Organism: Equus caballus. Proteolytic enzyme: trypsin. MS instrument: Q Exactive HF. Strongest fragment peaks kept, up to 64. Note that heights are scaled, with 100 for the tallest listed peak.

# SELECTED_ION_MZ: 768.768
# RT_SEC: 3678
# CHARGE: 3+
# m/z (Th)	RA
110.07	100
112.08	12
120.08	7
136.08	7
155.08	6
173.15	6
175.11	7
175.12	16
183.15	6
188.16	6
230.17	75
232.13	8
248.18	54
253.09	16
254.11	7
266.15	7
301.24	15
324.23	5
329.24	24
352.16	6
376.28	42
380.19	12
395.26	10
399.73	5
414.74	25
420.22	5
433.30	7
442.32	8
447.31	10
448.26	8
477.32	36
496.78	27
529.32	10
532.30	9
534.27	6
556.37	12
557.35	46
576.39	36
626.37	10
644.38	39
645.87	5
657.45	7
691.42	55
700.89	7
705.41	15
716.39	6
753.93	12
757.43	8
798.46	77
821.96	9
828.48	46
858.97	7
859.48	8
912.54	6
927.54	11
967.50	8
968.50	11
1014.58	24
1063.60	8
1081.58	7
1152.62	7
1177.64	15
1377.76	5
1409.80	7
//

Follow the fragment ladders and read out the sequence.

The precursor is at m/z 768.768, its charge is 3+, and its neutral mass is 2303.282 Da.

For the y series, read from the C-terminus and start from water plus a proton (19.018):
y1 376.28: +357.26 = K(+229.16)
y2 477.32: +101.04 = T
y3 576.39: +99.07 = V
y4 691.42: +115.03 = D
y5 828.48: +137.06 = H
y6 927.54: +99.06 = V
y7 1014.58: +87.04 = S
y? 1409.80: +395.22 = a stretch of undetermined residues
Final y -> MH+: 894.49 = a stretch of undetermined residues

b series (read from the N-terminus; start 1.007, a proton):
b1 329.24: +328.23 = V with the terminal +229.16
b2 442.32: +113.08 = L/I
b3 557.35: +115.03 = D
b4 644.38: +87.03 = S
b6 798.46: +154.08 = a gap that may be G + P (this step gives no order)
b? 1063.60: +265.14 = a stretch of undetermined residues
b? 1177.64: +114.04 = N
b? 1377.76: +200.12 = a gap that may be L/I + S, or T + V (this step gives no order)

The complement of y 1409.80 lies 97.04 from b 798.46: P
The complement of y 1409.80 lies 168.10 from b 1063.60: a gap that may be A + P (this step gives no order)
The complement of y 1014.58 lies 113.08 from b 1177.64: L/I

These singly charged ions give only part of the sequence: (+229.16)-VLDS<154.08>P<168.10>NLSVHDVTK(+229.16). L is written for L/I.

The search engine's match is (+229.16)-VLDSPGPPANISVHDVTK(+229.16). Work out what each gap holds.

PG weighs 154.074, for the gap of 154.08.
PA weighs 168.090, for the gap of 168.10.
The peptide's calculated mass is 2303.289 Da.

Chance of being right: 99%
Ions assigned: 110.07 (imm. H); 155.08 (PG internal); 230.17 (whole tag); 253.09 (HD internal); 266.15 (PPA internal); 301.24 (a1); 329.24 (b1); 352.16 (VHD internal); 376.28 (y1); 380.19 (PPAN internal); 414.74 (y5(2+)); 420.22 (PGPPA internal); 442.32 (b2); 477.32 (y2); 534.27 (PGPPAN internal); 557.35 (b3); 576.39 (y3); 626.37 (b4-H2O); 644.38 (b4); 691.42 (y4); 753.93 (y12(2+)); 798.46 (b6); 821.96 (y14-H2O(2+)); 828.48 (y5); 927.54 (y6); 1014.58 (y7); 1063.60 (b9); 1177.64 (b10); 1377.76 (b12); 1409.80 (y11)